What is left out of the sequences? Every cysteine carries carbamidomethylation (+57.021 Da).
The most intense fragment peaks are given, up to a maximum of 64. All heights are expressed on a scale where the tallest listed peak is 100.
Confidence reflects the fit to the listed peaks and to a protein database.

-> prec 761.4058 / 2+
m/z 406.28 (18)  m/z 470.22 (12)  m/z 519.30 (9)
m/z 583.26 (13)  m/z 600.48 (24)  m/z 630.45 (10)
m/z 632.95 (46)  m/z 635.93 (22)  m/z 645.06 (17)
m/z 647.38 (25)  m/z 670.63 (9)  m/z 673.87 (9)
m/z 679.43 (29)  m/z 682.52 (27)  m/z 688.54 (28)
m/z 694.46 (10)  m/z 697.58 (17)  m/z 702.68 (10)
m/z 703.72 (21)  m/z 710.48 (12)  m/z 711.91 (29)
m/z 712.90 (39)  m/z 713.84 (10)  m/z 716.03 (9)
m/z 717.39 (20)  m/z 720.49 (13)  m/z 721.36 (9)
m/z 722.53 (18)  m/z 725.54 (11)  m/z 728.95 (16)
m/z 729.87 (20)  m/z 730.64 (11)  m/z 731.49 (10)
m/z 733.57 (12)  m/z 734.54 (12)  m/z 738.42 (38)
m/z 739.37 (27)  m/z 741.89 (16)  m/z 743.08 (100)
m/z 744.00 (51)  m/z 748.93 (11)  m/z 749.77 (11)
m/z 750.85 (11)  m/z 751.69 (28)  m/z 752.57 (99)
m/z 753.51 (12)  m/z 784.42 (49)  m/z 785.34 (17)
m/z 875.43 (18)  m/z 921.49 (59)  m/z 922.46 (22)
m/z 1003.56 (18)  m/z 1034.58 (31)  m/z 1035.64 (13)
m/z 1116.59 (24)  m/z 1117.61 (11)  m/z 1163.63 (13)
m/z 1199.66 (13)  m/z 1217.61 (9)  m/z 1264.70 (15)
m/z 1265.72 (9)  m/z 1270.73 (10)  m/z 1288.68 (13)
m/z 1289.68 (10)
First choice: SAVTELHHQLTASK - 99%
Modifications: none | Elemental formula: C65H108N20O22 | Mass error: +1.5 ppm | Bond coverage: 11 of 13 | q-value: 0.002 | Protein's organism: Chlamydomonas reinhardtii | Neutral mass: 1520.797 Da | Termini: one end was not made by the enzyme
Fragment annotation:
m/z 406.28 (18) [y4]  m/z 470.22 (12) [b5-H2O]  m/z 519.30 (9) [y5]
m/z 583.26 (13) [b6-H2O]  m/z 600.48 (24) [unassigned]  m/z 630.45 (10) [unassigned]
m/z 632.95 (46) [y11++]  m/z 635.93 (22) [unassigned]  m/z 645.06 (17) [unassigned]
m/z 647.38 (25) [y6]  m/z 670.63 (9) [unassigned]  m/z 673.87 (9) [unassigned]
m/z 679.43 (29) [unassigned]  m/z 682.52 (27) [y12++]  m/z 688.54 (28) [unassigned]
m/z 694.46 (10) [unassigned]  m/z 697.58 (17) [unassigned]  m/z 702.68 (10) [unassigned]
m/z 703.72 (21) [unassigned]  m/z 710.48 (12) [unassigned]  m/z 711.91 (29) [unassigned]
m/z 712.90 (39) [unassigned]  m/z 713.84 (10) [unassigned]  m/z 716.03 (9) [unassigned]
m/z 717.39 (20) [unassigned]  m/z 720.49 (13) [unassigned]  m/z 721.36 (9) [unassigned]
m/z 722.53 (18) [unassigned]  m/z 725.54 (11) [unassigned]  m/z 728.95 (16) [unassigned]
m/z 729.87 (20) [unassigned]  m/z 730.64 (11) [unassigned]  m/z 731.49 (10) [unassigned]
m/z 733.57 (12) [unassigned]  m/z 734.54 (12) [unassigned]  m/z 738.42 (38) [b7]
m/z 739.37 (27) [unassigned]  m/z 741.89 (16) [unassigned]  m/z 743.08 (100) [unassigned]
m/z 744.00 (51) [unassigned]  m/z 748.93 (11) [unassigned]  m/z 749.77 (11) [unassigned]
m/z 750.85 (11) [unassigned]  m/z 751.69 (28) [unassigned]  m/z 752.57 (99) [precursor-H2O++]
m/z 753.51 (12) [unassigned]  m/z 784.42 (49) [y7]  m/z 785.34 (17) [y7 isotope]
m/z 875.43 (18) [b8]  m/z 921.49 (59) [y8]  m/z 922.46 (22) [y8 isotope]
m/z 1003.56 (18) [b9]  m/z 1034.58 (31) [y9]  m/z 1035.64 (13) [y9 isotope]
m/z 1116.59 (24) [b10]  m/z 1117.61 (11) [b10 isotope]  m/z 1163.63 (13) [y10]
m/z 1199.66 (13) [b11-H2O]  m/z 1217.61 (9) [b11]  m/z 1264.70 (15) [y11]
m/z 1265.72 (9) [y11 isotope]  m/z 1270.73 (10) [b12-H2O]  m/z 1288.68 (13) [b12]
m/z 1289.68 (10) [b12 isotope]

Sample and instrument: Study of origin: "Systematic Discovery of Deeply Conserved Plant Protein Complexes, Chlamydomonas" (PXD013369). The material is from Chlamydomonas reinhardtii. Experimental condition: run type: fraction series; material: whole cells; fraction: 50. Cleaved with trypsin. Peptides were fragmented with CID. MS2 resolution: low (0.5 m/z tolerance).